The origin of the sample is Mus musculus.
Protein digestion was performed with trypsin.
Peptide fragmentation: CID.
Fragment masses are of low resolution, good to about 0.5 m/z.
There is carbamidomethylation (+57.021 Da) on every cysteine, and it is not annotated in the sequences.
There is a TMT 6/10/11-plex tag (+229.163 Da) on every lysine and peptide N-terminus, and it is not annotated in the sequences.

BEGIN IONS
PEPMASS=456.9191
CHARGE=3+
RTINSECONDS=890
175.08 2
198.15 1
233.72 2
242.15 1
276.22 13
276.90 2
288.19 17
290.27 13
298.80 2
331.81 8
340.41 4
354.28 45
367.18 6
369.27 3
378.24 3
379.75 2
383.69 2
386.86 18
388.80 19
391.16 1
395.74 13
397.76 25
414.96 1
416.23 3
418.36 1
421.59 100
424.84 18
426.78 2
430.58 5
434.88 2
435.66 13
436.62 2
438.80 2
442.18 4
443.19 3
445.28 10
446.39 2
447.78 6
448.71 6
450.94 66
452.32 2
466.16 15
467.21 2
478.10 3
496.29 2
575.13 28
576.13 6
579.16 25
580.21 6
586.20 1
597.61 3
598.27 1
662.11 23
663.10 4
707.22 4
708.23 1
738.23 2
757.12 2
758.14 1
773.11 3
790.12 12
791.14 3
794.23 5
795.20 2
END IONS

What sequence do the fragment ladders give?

For the precursor at m/z 456.9191 in charge state 3+, the neutral mass is 1367.735 Da.

For the y series, read from the C-terminus and start from water plus a proton (19.018):
y? 478.10: +459.08 = residues left unassigned
y? 575.13: +97.03 = P
y? 662.11: +86.98 = S
y? 790.12: +128.01 = Q
Remainder from the last y ion to MH+: 578.62 = maybe W + Y, after taking off the terminal +229.16; order not shown

b-ion series, N-terminus onward, starting at 1.007 (a proton):
b1 367.18: +366.17 = H with the terminal +229.16
b2 466.16: +98.98 = V
b3 579.16: +113.00 = L/I
b4 707.22: +128.06 = Q
b5 794.23: +87.01 = S

What the steps support is HVLQSP{459.08}; they leave the rest open. Each L may be isoleucine.

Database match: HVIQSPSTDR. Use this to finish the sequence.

459.08 = STDR (calculated 459.208)
Its calculated mass is 1367.736 Da, and the precursor gives 1367.735.

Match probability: 99%
Peak identities:
* 478.10 = y4
* 575.13 = y5
* 288.19 = y5²⁺
* 662.11 = y6
* 331.81 = y6²⁺
* 790.12 = y7
* 395.74 = y7²⁺
* 367.18 = b1
* 466.16 = b2
* 579.16 = b3
* 707.22 = b4
* 354.28 = b4²⁺
* 794.23 = b5
* 397.76 = b5²⁺
* 597.61 = b9²⁺
* 388.80 = b5-H2O²⁺
* 290.27 = b3²⁺ or y2
* 450.94 = precursor-H2O³⁺
* 467.21 = b2 13C
* 576.13 = y5 13C
* 580.21 = b3 13C
* 663.10 = y6 13C
* 708.23 = b4 13C
* 791.14 = y7 13C
* 795.20 = b5 13C